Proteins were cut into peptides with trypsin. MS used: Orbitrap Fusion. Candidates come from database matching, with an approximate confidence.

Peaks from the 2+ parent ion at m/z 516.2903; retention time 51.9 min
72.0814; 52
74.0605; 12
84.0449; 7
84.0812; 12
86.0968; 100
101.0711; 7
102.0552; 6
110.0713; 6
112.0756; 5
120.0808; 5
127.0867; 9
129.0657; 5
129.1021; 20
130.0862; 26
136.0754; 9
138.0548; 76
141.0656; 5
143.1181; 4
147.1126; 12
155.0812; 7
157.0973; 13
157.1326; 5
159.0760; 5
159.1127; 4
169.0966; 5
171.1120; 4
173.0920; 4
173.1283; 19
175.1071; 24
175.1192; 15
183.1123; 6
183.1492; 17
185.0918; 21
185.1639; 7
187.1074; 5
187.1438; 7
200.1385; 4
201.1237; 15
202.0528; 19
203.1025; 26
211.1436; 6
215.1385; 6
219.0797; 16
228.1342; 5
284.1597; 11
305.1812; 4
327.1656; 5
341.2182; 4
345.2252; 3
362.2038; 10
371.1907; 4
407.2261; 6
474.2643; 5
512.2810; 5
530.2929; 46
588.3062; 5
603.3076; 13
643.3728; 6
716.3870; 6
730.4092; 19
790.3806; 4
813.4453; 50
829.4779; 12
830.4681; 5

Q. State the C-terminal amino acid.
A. The residue is lysine (K).

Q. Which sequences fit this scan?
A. TTVSLPAGTGK
Reliability: very high, 99%

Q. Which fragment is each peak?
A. 147.11 = y1; 305.18 = y3; 362.20 = y4; 530.29 = y6; 643.37 = y7; 730.41 = y8; 829.48 = y9; 203.10 = b2; 129.10 = y1-H2O; 130.09 = y1-NH3; 187.11 = y2-NH3; 512.28 = y6-H2O; 185.09 = b2-H2O; 284.16 = b3-H2O; 371.19 = b4-H2O; 74.06 = a1; 175.11 = a2; 101.07 = int AG-CO; 129.07 = int AG; 141.07 = int GT-H2O; 159.08 = int GT; 169.10 = int PA; 173.13 = int TV-CO; 183.11 = int TV-H2O; 183.15 = int LP-CO; 201.12 = int TV; 211.14 = int LP; 327.17 = int PAGT; 72.08 = imm V; 84.08 = imm K-NH3; 86.10 = imm L/I

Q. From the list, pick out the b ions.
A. b2.

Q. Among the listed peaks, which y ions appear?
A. y1, y3, y4, y6, y7, y8 and y9.

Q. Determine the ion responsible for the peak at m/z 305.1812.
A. m/z 305.1812 is assigned as y3, that is, the last 3 residues (TGK), charge 1+.